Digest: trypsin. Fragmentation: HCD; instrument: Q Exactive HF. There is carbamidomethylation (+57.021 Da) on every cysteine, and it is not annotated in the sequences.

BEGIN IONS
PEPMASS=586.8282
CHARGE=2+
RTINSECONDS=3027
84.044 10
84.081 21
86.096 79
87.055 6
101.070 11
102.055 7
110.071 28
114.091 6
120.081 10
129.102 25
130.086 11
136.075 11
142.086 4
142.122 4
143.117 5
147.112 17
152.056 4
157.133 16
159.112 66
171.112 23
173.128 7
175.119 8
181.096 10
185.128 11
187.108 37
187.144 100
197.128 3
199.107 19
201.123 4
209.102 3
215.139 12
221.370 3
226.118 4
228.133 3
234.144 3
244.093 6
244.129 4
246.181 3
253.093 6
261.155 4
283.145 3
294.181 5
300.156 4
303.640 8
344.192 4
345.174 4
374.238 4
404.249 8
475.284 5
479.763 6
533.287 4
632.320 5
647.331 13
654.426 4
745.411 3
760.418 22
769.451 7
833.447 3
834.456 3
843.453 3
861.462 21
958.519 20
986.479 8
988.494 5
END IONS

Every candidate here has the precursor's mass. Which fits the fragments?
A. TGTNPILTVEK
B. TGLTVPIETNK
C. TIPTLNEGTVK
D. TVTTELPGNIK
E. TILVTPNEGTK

(C)
A count of matched b and y ions gives 1 for A, 2 for B, 10 for C, 3 for D and 4 for E.

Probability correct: 99%
Ion assignments:
84.044 → Imm-E-H2O
84.081 → Imm-K-NH3
86.096 → Imm-L/I
87.055 → Imm-N
102.055 → Imm-E
129.102 → y1-H2O
130.086 → y1-NH3
147.112 → y1
171.112 → PT-CO internal
173.128 → TV-CO internal
181.096 → PT-H2O internal
187.144 → a2
197.128 → b2-H2O
199.107 → PT internal
201.123 → TV internal
215.139 → b2
228.133 → LN internal
244.093 → NE internal
246.181 → y2
294.181 → b3-H2O
404.249 → y4
479.763 → y9(2+)
533.287 → y5
647.331 → y6
760.418 → y7
843.453 → y8-H2O
861.462 → y8
958.519 → y9